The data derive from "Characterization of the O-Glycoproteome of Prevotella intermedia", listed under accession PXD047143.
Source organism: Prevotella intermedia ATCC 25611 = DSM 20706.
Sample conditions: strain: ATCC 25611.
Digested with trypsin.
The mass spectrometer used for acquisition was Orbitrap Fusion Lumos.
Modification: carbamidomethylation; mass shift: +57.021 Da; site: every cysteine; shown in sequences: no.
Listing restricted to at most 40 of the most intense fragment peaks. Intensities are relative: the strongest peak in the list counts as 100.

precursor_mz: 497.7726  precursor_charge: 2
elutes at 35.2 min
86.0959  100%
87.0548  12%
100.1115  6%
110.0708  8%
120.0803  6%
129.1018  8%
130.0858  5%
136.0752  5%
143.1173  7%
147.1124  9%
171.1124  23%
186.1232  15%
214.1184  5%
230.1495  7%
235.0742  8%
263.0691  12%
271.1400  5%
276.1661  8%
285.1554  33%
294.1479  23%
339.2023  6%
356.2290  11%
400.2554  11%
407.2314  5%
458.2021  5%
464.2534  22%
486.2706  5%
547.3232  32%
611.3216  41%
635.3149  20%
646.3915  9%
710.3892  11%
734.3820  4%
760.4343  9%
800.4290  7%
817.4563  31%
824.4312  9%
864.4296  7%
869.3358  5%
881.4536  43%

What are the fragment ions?
y1 +K 147.1124, y2 +M[Oxidation] 294.1479, y3 +I 407.2314, y4 +G 464.2534, y5 +F 611.3216, y6 +V 710.3892, y7 +N 824.4312, y8 +G 881.4536, b2 +IG 171.1124, b3 +N 285.1554, y1-18 129.1018, y1-17 130.0858, y2-64 230.1495, y4-64 400.2554, y5-64 547.3232, y6-64 646.3915, y7-64 760.4343, y8-64 817.4563, y8-17 864.4296, a2 143.1173, int. NV-28 186.1232, int. NV 214.1184, int. GNV 271.1400, immonium L/I 86.0959, immonium N 87.0548, immonium F 120.0803

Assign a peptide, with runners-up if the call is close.
IGNVFGIM[Oxidation]K - 0.99

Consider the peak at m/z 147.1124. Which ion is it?
Assignment for m/z 147.1124: y1, i.e. the last residue (K), charge 1+.

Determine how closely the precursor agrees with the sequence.
-1.1 ppm, based on a calculated m/z of 497.7731.

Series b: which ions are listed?
b2 and b3.